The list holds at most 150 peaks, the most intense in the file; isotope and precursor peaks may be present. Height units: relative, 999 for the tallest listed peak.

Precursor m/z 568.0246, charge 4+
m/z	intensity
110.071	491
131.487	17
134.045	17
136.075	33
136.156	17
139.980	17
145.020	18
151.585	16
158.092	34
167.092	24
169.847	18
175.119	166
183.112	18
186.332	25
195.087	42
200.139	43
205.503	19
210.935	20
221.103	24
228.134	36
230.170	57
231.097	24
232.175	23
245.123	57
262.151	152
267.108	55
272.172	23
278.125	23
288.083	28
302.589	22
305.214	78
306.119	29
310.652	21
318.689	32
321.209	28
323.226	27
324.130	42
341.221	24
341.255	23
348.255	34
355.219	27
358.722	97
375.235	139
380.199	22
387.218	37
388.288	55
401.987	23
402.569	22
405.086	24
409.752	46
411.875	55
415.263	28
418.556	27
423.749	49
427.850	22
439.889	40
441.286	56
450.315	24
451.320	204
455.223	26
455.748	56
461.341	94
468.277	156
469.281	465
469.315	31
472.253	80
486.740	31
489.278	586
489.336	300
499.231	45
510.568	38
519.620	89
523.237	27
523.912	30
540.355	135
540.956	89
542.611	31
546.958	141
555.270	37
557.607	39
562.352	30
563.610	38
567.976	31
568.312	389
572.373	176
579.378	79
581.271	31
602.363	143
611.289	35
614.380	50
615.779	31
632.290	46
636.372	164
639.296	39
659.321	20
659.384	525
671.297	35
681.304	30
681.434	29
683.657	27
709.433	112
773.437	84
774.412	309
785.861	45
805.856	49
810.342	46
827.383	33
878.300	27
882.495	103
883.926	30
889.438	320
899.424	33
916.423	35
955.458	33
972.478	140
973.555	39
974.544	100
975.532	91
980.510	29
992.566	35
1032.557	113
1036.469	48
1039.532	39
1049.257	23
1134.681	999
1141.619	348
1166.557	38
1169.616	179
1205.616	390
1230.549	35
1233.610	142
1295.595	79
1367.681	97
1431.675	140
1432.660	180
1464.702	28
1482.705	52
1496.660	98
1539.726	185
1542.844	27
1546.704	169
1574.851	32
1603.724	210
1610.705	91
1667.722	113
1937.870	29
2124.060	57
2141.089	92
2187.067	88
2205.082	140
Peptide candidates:
#1 [TMTpro]-AIM[Oxidation]HHEGHM[Oxidation]DDGLNLSR | 99%
Modifications: a TMTpro tag on the N-terminus, oxidation on M3 and oxidation on M9 | Mass error: -0.3 ppm | Share of listed intensity explained: 51% | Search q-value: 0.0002
Annotation: [(175.12, "y1"), (262.15, "y2"), (375.24, "y3"), (489.28, "y4"), (602.36, "y5"), (659.38, "y6"), (774.41, "y7"), (889.44, "y8"), (1036.47, "y9"), (1230.55, "y11"), (615.78, "y11^2"), (1496.66, "y13"), (489.34, "b2"), (636.37, "b3"), (773.44, "b4"), (387.22, "b4^2"), (455.75, "b5^2"), (1039.53, "b6"), (1233.61, "b8"), (411.88, "b8^3"), (499.23, "b10^3"), (1610.71, "b11"), (805.86, "b11^2"), (1667.72, "b12"), (632.29, "b14^3"), (158.09, "y1-17"), (245.12, "y2-17"), (472.25, "y4-17"), (972.48, "y9-64"), (1166.56, "y11-64"), (1295.60, "y12-64"), (671.30, "y12-18^2"), (1432.66, "y13-64"), (572.37, "b3-64"), (709.43, "b4-64"), (975.53, "b6-64"), (1032.56, "b7-64"), (1169.62, "b8-64"), (1431.68, "b10-64"), (1546.70, "b11-64"), (1603.72, "b12-64"), (348.26, "a1"), (461.34, "a2"), (1205.62, "a8"), (288.08, "internal DDG"), (306.12, "internal HEG-18"), (324.13, "internal HEG"), (341.22, "internal LNL"), (110.07, "H immonium"), (305.21, "tag ion")]

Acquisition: Sample species: Mus musculus. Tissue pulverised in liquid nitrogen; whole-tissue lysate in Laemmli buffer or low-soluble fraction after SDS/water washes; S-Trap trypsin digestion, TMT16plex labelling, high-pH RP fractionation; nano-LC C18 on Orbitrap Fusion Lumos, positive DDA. The sample: strain: C57BL/6J; genotype: wild type; mixed in run: ages 6, 15, 24 and 30 months. Peptides were generated by digestion with trypsin. Which instrument? Orbitrap Fusion Lumos.